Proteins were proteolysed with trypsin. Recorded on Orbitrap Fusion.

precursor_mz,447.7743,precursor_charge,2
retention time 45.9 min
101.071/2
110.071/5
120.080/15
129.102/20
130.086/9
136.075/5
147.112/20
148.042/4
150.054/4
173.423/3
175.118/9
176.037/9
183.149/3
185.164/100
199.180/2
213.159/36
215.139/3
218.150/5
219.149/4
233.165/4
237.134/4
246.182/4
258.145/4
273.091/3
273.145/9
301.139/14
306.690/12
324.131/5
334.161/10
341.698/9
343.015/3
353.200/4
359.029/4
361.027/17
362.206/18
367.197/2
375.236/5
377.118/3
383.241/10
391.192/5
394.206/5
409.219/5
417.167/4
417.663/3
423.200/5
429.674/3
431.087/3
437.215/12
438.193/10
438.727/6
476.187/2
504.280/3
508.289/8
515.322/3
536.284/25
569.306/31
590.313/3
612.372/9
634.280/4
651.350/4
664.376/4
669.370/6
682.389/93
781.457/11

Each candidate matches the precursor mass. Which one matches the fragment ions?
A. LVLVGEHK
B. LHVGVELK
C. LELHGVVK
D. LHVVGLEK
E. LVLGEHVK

LVLGEHVK, option E.

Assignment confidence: confident, 99%
Marked peaks: 110.071 immonium H | 129.102 y1-H2O | 130.086 y1-NH3 | 147.112 y1 | 185.164 a2 | 213.159 b2 | 237.134 int HV | 246.182 y2 | 324.131 int GEH | 341.698 y6++ | 383.241 y3 | 423.200 int GEHV | 437.215 int LGEH | 569.306 y5 | 664.376 y6-H2O | 682.389 y6 | 781.457 y7